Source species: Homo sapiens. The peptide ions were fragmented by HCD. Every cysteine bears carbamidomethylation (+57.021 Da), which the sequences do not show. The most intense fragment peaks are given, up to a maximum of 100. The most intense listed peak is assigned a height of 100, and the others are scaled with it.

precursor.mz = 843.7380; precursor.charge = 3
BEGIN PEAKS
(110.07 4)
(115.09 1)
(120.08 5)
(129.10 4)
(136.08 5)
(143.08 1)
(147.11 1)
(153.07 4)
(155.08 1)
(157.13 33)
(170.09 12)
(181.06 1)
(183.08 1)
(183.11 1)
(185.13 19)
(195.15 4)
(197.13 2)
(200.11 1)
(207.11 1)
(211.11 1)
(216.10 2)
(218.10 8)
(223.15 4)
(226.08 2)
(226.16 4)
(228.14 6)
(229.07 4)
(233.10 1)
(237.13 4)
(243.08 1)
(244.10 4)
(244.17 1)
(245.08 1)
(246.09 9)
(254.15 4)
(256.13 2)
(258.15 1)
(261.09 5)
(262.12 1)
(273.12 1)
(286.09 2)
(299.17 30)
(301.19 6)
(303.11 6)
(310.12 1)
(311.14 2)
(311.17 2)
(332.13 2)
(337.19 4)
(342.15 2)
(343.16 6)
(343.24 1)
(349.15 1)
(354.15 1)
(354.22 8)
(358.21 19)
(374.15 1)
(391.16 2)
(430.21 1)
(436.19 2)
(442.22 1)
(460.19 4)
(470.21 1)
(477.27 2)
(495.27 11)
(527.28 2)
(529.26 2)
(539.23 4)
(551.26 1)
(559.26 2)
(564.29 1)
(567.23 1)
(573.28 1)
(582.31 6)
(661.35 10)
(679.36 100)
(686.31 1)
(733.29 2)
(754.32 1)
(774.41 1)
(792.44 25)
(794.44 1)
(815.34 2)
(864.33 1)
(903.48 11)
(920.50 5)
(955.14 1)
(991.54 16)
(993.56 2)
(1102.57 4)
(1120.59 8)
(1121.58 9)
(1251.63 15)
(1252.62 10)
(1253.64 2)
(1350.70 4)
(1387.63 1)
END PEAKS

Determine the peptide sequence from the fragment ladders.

Given a precursor m/z of 843.7380 and a charge of 3+, the neutral mass equals 2528.192 Da.

y ladder, read from the C-terminal end, beginning with water plus a proton (19.018):
y1 147.11: +128.09 = K
y2 244.17: +97.06 = P
y3 301.19: +57.02 = G
y4 358.21: +57.02 = G
y5 495.27: +137.06 = H
y6 582.31: +87.04 = S
y7 679.36: +97.05 = P
y8 792.44: +113.08 = L/I
y9 920.50: +128.06 = Q
y10 991.54: +71.04 = A
y11 1120.59: +129.05 = E
y12 1251.63: +131.04 = M
y13 1350.70: +99.07 = V
From the last y ion up to MH+: 1178.50 = unidentified residues

b ladder (N-terminus first), start = proton (1.007):
b2 185.13: +184.12 = a gap consistent with A + L/I
b3 299.17: +114.04 = N
b4 430.21: +131.04 = M

From b 430.21, y 1350.70 and the neutral mass: 749.30 = unidentified residues

Result: (184.12 Da)NM(749.30 Da)VMEAQLPSHGGPK, incomplete where a mass is shown. Read L as L or I.

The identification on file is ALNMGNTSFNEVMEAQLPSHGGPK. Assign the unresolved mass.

184.12 = AL (calculated 184.121)
749.30 = GNTSFNE (calculated 749.298)
The peptide's calculated mass is 2528.179 Da.

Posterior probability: 0.99
What each peak is: Imm-H at 110.07, Imm-F at 120.08, y1-H2O at 129.10, y1 at 147.11, int GP at 155.08, a2 at 157.13, b2 at 185.13, int AQ at 200.11, int NT at 216.10, int NM-CO at 218.10, int NE-H2O at 226.08, y2-H2O at 226.16, int LN at 228.14, int ME-CO at 233.10, int ME-H2O at 243.08, int NE at 244.10, y2 at 244.17, int NM at 246.09, int ME at 261.09, int FN at 262.12, int GNT at 273.12, b3 at 299.17, y3 at 301.19, int NMG at 303.11, int MEA at 332.13, int NEV at 343.16, int SFN at 349.15, y4 at 358.21, int FNE at 391.16, b4 at 430.21, int MEAQ at 460.19, b5-NH3 at 470.21, y5 at 495.27, y6-H2O at 564.29, y6 at 582.31, y7-H2O at 661.35, y7 at 679.36, y8 at 792.44, y9-NH3 at 903.48, y9 at 920.50, y10 at 991.54, y11-H2O at 1102.57, y11 at 1120.59, y12 at 1251.63, y13 at 1350.70